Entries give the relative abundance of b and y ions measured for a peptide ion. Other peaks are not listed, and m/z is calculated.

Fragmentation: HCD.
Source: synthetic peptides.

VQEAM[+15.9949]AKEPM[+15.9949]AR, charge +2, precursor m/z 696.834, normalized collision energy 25
(490.244,100%) = y(4),
(583.271,100%) = y(10) 2+,
(903.424,100%) = b(8),
(518.749,50%) = y(9) 2+

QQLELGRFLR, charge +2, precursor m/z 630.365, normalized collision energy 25
(175.119,100%) = y(1),
(1085.610,64%) = b(9),
(381.243,33%) = y(6) 2+,
(761.478,21%) = y(6),
(257.124,20%) = b(2),
(435.271,20%) = y(3),
(499.251,16%) = b(4),
(566.335,12%) = y(9) 2+,
(502.306,11%) = y(8) 2+,
(825.458,10%) = b(7),
(1003.605,9%) = y(8),
(543.309,7%) = b(9) 2+,
(648.394,6%) = y(5),
(288.203,5%) = y(2),
(370.208,4%) = b(3),
(890.521,4%) = y(7)

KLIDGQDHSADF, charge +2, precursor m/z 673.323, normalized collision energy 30
(590.783,100%) = b(11) 2+,
(497.751,49%) = b(9) 2+,
(1104.459,49%) = y(10),
(876.348,37%) = y(8),
(991.375,37%) = y(9),
(454.235,32%) = b(8) 2+,
(470.297,30%) = b(4),
(1217.543,29%) = y(11),
(355.270,26%) = b(3),
(533.270,25%) = b(10) 2+,
(242.186,20%) = b(2),
(576.241,19%) = y(5),
(281.113,18%) = y(2),
(770.404,14%) = b(7),
(655.377,10%) = b(6),
(907.463,8%) = b(8),
(691.268,7%) = y(6)

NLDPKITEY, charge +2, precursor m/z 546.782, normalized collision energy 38
(182.081,100%) = y(1),
(750.403,84%) = y(6),
(228.134,80%) = b(2),
(343.161,25%) = b(3),
(653.350,14%) = y(5),
(456.245,10%) = b(8) 2+,
(681.393,9%) = b(6),
(412.171,8%) = y(3),
(375.705,7%) = y(6) 2+,
(865.430,7%) = y(7),
(311.124,6%) = y(2),
(782.441,4%) = b(7),
(440.214,3%) = b(4),
(911.483,3%) = b(8),
(568.309,2%) = b(5)

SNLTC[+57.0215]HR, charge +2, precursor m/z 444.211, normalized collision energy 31
(573.256,100%) = y(4),
(202.082,75%) = b(2),
(686.340,63%) = y(5),
(472.209,57%) = y(3),
(175.119,28%) = y(1),
(800.383,22%) = y(6),
(312.178,17%) = y(2),
(343.674,14%) = y(5) 2+,
(315.166,7%) = b(3),
(287.132,4%) = y(4) 2+,
(400.695,3%) = y(6) 2+

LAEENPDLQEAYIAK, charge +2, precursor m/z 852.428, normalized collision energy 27
(1147.599,100%) = y(10),
(185.128,27%) = b(2),
(1261.642,24%) = y(11),
(574.303,22%) = y(10) 2+,
(557.257,21%) = b(5),
(314.171,20%) = b(3),
(218.150,19%) = y(2),
(443.214,16%) = b(4),
(822.436,15%) = y(7),
(331.234,13%) = y(3),
(494.297,12%) = y(4),
(694.377,12%) = y(6),
(935.520,11%) = y(8),
(1390.685,11%) = y(12),
(565.334,9%) = y(5),
(1050.547,9%) = y(9),
(631.325,8%) = y(11) 2+,
(147.113,6%) = y(1),
(654.309,5%) = b(6),
(1519.728,4%) = y(13),
(1373.622,3%) = b(12),
(760.367,2%) = y(13) 2+,
(769.336,2%) = b(7),
(795.886,2%) = y(14) 2+,
(882.420,2%) = b(8),
(1210.559,2%) = b(11),
(1010.479,1%) = b(9)

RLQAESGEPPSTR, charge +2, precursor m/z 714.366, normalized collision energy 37
(557.304,100%) = y(5),
(871.427,95%) = b(8),
(175.119,23%) = y(1),
(830.400,14%) = y(8),
(598.331,11%) = b(5),
(1271.623,11%) = y(12),
(1030.480,9%) = y(10),
(742.384,8%) = b(7),
(743.368,7%) = y(7),
(1158.539,7%) = y(11),
(1253.612,5%) = b(12),
(398.251,4%) = b(3),
(959.443,4%) = y(9),
(1152.564,4%) = b(11),
(276.167,3%) = y(2),
(469.288,3%) = b(4),
(685.363,3%) = b(6),
(968.480,3%) = b(9),
(270.192,2%) = b(2),
(363.199,2%) = y(3),
(460.251,2%) = y(4),
(686.347,2%) = y(6)

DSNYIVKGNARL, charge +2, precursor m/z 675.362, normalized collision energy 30
(757.468,100%) = y(7),
(530.305,73%) = y(5),
(480.173,65%) = b(4),
(658.399,65%) = y(6),
(870.552,55%) = y(8),
(317.109,38%) = b(3),
(617.849,32%) = y(11) 2+,
(593.257,25%) = b(5),
(517.311,19%) = y(9) 2+,
(574.333,19%) = y(10) 2+,
(435.780,12%) = y(8) 2+,
(473.283,8%) = y(4),
(609.815,7%) = b(11) 2+,
(1033.615,7%) = y(9),
(692.325,6%) = b(6),
(1147.658,4%) = y(10),
(203.066,3%) = b(2),
(359.240,3%) = y(3)